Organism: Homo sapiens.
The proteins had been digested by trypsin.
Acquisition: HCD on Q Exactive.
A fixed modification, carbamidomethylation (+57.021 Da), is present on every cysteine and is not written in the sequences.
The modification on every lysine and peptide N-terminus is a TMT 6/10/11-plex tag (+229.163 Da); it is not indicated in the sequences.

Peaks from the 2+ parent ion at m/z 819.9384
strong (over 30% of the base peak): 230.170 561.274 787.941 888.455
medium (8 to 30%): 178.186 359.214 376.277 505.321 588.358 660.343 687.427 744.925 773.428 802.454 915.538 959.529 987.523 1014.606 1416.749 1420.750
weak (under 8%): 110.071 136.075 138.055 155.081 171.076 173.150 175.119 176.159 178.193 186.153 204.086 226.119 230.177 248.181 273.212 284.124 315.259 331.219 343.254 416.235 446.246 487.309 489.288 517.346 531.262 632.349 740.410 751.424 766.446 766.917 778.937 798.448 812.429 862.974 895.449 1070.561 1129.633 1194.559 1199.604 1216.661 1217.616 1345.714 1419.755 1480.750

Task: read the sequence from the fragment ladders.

Precursor (2+) at m/z 819.9384: neutral mass 1637.862 Da.

y ladder as read from the C-terminus, with water plus a proton (19.018) as the base:
y1 376.277: +357.259 = K(+229.16)
y2 505.321: +129.044 = E
y4 751.424: +246.103 = maybe M(+15.99) + V; order not shown
Going from the last y ion to the whole peptide (MH+): 887.45 = a gap of unknown composition

b ladder (N-terminus first), start = proton (1.007):
b1 359.214: +358.207 = E with the terminal +229.16
b2 446.246: +87.032 = S
b3 561.274: +115.028 = D
b4 660.343: +99.069 = V
b5 773.428: +113.085 = L/I
b6 888.455: +115.027 = D
b7 987.523: +99.068 = V
MH+ less water exceeds the last b ion by 633.34, corresponding to a gap of unknown composition

b 987.523 plus y 505.321 differs from the neutral mass plus two protons by 147.03 = M(+15.99)

The matching peptide is ESDVIDVM(ox)EK; 1637.859 Da is its calculated mass. These steps cannot tell L from I.

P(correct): 0.99
Fragment assignments: tag ion = 230.170, a1 = 331.219, b1 = 359.214, y1 = 376.277, b2 = 446.246, y2-H2O = 487.309, y2 = 505.321, b3 = 561.274, y3-CH4SO = 588.358, a4 = 632.349, b4 = 660.343, y4-CH4SO = 687.427, y4 = 751.424, b5 = 773.428, parent-CH4SO(2+) = 787.941, y5-CH4SO = 802.454, b6 = 888.455, y6-CH4SO = 915.538, a7 = 959.529, b7 = 987.523, y7-CH4SO = 1014.606, b8-CH4SO = 1070.561, y8-CH4SO = 1129.633, b9-CH4SO = 1199.604, y9-CH4SO = 1216.661